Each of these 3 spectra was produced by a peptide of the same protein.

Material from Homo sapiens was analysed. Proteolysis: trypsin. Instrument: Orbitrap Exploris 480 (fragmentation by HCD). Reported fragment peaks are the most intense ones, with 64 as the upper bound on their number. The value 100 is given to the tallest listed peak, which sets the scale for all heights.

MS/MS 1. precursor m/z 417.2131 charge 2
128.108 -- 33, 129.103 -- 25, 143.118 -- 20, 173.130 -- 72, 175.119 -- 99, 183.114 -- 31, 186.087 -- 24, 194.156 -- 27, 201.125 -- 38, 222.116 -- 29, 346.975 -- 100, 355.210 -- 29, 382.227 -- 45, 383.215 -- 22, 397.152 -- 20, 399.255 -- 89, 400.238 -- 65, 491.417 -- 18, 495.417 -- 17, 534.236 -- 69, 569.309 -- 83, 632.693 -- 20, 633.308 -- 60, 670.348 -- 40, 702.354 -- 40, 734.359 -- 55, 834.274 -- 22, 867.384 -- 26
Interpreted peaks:
ion	m/z
a2	173.130
y1	175.119
b2-H2O	183.114
b2	201.125
y3-CH4SO	355.210
y4	534.236
y5-CH4SO	569.309
y5	633.308
y6	734.359
Candidate sequences:
- VTVDM[Oxidation]PR, probability 0.98

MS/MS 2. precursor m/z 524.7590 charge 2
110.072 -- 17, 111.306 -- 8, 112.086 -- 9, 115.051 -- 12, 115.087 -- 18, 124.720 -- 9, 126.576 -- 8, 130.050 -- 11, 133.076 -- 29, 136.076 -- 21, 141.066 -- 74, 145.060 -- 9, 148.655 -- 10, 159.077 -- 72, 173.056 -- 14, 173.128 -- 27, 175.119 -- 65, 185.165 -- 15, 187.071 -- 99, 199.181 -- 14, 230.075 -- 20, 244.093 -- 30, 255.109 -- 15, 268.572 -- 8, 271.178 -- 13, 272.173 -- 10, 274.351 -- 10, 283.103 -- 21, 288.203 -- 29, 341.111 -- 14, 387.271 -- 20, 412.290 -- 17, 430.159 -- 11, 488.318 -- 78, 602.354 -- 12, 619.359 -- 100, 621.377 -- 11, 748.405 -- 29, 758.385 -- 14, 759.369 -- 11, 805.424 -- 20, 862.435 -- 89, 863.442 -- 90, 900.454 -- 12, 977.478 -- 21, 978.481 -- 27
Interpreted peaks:
ion	m/z
Imm-R-NH3	112.086
int(GG)	115.051
int(DG-CO)	145.060
a2	159.077
int(DG)	173.056
y1	175.119
b2	187.071
int(DGG)	230.075
b3	244.093
y2-NH3	271.178
b4-H2O	283.103
y2	288.203
y3	387.271
b5	430.159
y4	488.318
y5	619.359
y6	748.405
y7	805.424
y9	977.478
Candidate sequences:
- ADGGEMTVIR, probability 0.99

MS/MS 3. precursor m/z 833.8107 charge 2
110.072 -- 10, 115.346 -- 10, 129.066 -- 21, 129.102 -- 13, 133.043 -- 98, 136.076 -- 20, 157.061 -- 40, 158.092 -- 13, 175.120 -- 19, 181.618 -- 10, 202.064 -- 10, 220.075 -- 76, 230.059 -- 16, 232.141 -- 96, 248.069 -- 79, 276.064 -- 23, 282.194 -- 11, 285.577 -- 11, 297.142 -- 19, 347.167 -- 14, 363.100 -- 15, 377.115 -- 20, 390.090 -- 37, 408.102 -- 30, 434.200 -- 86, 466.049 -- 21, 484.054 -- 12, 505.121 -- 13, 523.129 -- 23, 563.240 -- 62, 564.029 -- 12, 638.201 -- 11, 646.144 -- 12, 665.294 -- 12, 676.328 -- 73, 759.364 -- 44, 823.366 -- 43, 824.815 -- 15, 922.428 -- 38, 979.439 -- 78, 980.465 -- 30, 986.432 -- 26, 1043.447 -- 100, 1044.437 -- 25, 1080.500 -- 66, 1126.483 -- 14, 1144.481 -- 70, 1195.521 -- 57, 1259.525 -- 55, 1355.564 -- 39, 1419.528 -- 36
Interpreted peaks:
ion	m/z
a1	133.043
Imm-Y	136.076
y1-NH3	158.092
y1	175.120
a2	220.075
b2-H2O	230.059
y2	232.141
b2	248.069
int(C[Carbamidomethyl]D)	276.064
y3	347.167
int(SC[Carbamidomethyl]D)	363.100
int(C[Carbamidomethyl]DT)	377.115
b3-H2O	390.090
b3	408.102
y4	434.200
b4-H2O	505.121
b4	523.129
y5	563.240
y6	676.328
y7-CH4SO	759.364
y7	823.366
prec-H2O 2+	824.815
y8-CH4SO	922.428
y8	986.432
y9	1043.447
y10-CH4SO	1080.500
y10-H2O	1126.483
y11-CH4SO	1195.521
y11	1259.525
y12-CH4SO	1355.564
Candidate sequences:
- C[Carbamidomethyl]SC[Carbamidomethyl]DTGYM[Oxidation]LESDGR, probability 0.99

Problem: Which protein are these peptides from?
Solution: Low-density lipoprotein receptor-related protein 2 (LRP2, P98164).